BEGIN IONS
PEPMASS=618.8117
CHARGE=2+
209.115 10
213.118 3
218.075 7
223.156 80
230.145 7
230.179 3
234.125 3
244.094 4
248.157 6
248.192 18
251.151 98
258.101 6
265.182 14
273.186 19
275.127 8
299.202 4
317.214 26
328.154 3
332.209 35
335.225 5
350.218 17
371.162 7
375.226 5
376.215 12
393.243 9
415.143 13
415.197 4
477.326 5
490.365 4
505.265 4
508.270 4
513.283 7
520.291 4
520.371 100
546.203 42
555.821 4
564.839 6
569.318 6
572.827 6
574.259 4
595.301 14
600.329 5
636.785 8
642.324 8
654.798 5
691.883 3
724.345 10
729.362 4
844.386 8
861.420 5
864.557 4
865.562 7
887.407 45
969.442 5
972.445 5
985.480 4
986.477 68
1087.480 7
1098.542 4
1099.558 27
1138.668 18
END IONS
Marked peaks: 223.156 (a2), 244.094 (internal DQ), 248.157 (y2-NH3), 251.151 (b2), 265.182 (y2), 332.209 (b3-H2O), 350.218 (b3), 376.215 (y3-NH3), 393.243 (y3), 505.265 (internal LVYE), 508.270 (y4), 513.283 (b4), 595.301 (y5), 642.324 (b5), 724.345 (y6), 729.362 (b6), 844.386 (b7), 887.407 (y7), 969.442 (y8-NH3), 972.445 (b8), 986.477 (y8), 1099.558 (y9)
Candidate: HLVYESDQNK(+4.03)
Estimated probability: 99%
Mods: a SILAC label on K10 | Calculated monoisotopic mass: 1235.6084 Da | Precursor error: +0.3 ppm | Explained intensity: 54% | Backbone bonds with an ion: 8 of 9 | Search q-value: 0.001 | From protein: Calumenin (CALU, O43852) | Position in protein: 272-281 | Taxon: Homo sapiens | Order not fixed by the main ion series: N9-K10

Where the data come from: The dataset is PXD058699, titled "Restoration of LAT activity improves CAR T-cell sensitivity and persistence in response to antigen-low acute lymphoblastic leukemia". The sample is from Homo sapiens. The sample was digested using trypsin. Data were collected on Q Exactive HF-X. The peak lists were processed by MaxQuant, which moves fragments of known charge to their 1+ m/z.